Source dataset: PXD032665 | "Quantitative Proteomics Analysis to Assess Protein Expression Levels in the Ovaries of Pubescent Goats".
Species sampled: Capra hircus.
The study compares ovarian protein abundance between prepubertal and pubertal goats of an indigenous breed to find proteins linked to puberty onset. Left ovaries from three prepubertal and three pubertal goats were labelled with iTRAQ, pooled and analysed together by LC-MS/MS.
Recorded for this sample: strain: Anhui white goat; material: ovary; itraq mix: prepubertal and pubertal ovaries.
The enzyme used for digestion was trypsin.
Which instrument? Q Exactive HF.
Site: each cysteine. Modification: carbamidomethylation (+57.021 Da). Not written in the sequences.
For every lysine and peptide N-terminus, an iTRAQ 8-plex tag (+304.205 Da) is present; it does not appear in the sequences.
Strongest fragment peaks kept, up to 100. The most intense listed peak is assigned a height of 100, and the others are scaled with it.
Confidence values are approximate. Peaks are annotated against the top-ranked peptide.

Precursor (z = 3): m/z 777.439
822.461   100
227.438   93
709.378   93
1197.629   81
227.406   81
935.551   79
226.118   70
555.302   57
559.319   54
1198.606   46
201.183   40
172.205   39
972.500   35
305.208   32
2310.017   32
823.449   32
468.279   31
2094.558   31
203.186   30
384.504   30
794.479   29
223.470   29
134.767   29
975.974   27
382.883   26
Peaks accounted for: int PQ at 226.12, tag ion at 305.21, b2 at 555.30, y5 at 559.32, b4 at 709.38, b5 at 822.46, b6 at 935.55, y9 at 972.50, y11 at 1197.63
Interpretation: SYPGLLVVPQAVQDSSLPR
Confidence in the match: fairly high, 90%
Close rivals: n/a
Elemental formula: C98[13C]7H172N27[15N]O31 | Calculated mass: 2329.2949 Da | Bonds covered: 7 of 18 | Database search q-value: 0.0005 | Precursor neutral mass: 2329.295 Da | Residues the ladder does not order: S1-Y2, P3-G4, P9-Q10, A11-D14, S15-R19